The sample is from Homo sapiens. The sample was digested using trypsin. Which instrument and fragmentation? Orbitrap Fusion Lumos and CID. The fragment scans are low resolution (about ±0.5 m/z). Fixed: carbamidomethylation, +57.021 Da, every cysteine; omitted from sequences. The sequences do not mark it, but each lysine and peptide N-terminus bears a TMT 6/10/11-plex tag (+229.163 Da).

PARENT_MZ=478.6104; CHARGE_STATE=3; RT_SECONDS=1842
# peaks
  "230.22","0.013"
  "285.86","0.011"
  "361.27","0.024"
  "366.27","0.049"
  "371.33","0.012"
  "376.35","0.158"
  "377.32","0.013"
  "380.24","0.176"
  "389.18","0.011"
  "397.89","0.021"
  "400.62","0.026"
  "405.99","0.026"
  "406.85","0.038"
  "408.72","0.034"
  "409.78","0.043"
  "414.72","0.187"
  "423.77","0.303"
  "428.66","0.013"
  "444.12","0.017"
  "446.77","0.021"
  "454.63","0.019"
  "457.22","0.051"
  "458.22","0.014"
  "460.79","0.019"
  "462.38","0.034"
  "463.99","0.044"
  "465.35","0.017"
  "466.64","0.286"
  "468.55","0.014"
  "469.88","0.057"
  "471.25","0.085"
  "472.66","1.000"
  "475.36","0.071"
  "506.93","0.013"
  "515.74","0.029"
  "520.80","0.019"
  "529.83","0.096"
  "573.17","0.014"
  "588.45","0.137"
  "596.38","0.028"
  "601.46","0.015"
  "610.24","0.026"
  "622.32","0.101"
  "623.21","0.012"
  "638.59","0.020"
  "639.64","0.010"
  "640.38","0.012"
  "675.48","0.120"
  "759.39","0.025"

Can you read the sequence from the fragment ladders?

Precursor: m/z 478.6104; charge: 3+; neutral mass: 1432.809 Da.

y series, read from the C-terminus, starting from water plus a proton (19.018):
y1 376.35: +357.33 = K(+229.16)
y2 475.36: +99.01 = V
y3 588.45: +113.09 = L/I
y4 675.48: +87.03 = S
Between the last y ion and the whole peptide (MH+): 758.34 = residues not identified by this step

The b ions, taken from the N-terminus, build up from a proton (1.007):
b? 622.32: +621.31 = residues not identified by this step
b? 759.39: +137.07 = H

So far the sequence reads [621.31]HSLVK, with masses in place of the unread parts. Mass does not tell L from I, so L stands for either.

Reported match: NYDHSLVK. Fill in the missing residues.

[+229.1629]-NYD accounts for the 621.31 gap (calc. 621.296).
Whole peptide: calculated 1432.808 Da, measured 1432.809.

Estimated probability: 99%
Fragment matches:
ion	m/z
y1 +K	376.35
y2 +V	475.36
y3 +L	588.45
y4 +S	675.48
y5++ +H	406.85
b3 +NYD	622.32
b4 +H	759.39
b4++	380.24
b5++ +S	423.77
b7++ +LV	529.83
b5-H2O++	414.72
b6-H2O++	471.25
prec-H2O+++	472.66
y1 isotope	377.32
b3 isotope	623.21